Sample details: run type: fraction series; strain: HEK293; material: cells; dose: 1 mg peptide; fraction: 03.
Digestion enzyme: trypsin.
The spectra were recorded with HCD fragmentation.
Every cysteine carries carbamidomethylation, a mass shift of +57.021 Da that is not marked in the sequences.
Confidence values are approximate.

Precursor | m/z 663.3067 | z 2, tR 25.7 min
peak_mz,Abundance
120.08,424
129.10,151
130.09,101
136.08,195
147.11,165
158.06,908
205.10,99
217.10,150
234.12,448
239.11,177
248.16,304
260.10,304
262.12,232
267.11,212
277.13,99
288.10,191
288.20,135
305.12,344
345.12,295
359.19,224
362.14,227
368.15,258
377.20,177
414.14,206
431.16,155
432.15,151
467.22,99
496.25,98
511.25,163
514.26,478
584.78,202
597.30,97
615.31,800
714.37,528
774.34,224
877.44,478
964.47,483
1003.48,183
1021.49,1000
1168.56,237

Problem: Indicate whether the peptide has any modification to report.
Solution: Yes, the peptide carries carbamylation on the N-terminus.

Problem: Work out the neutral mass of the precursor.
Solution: Subtract 1.00728 from the m/z and multiply the result by 2: 1324.599 Da.

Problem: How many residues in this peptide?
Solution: Its length is 11 residues.

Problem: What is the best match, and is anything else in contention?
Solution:
1. [Carbamyl]-NFGSYVTHETK 0.99

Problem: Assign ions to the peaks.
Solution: [(120.08, "F immonium"), (129.10, "y1-H2O"), (130.09, "y1-NH3"), (136.08, "Y immonium"), (147.11, "y1"), (158.06, "b1"), (205.10, "internal FG"), (239.11, "internal TH"), (248.16, "y2"), (267.11, "internal HE"), (277.13, "a2"), (288.10, "b2-NH3"), (305.12, "b2"), (345.12, "b3-NH3"), (359.19, "y3-H2O"), (362.14, "b3"), (368.15, "internal THE"), (377.20, "y3"), (431.16, "b4-H2O"), (432.15, "b4-NH3"), (467.22, "internal VTHE"), (496.25, "y4-H2O"), (511.25, "y9 2+"), (514.26, "y4"), (584.78, "y10 2+"), (597.30, "y5-H2O"), (615.31, "y5"), (714.37, "y6"), (877.44, "y7"), (964.47, "y8"), (1003.48, "y9-H2O"), (1021.49, "y9"), (1168.56, "y10")]

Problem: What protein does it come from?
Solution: Dynein light chain 1, cytoplasmic (DYNLL1, P63167), residues 61 to 71 (shared; other genes: 1).

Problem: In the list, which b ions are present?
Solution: b1, b2 and b3.

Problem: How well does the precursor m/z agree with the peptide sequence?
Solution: Referenced to the computed m/z of 663.3097, the error is -4.5 ppm.

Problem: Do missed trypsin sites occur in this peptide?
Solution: There are none.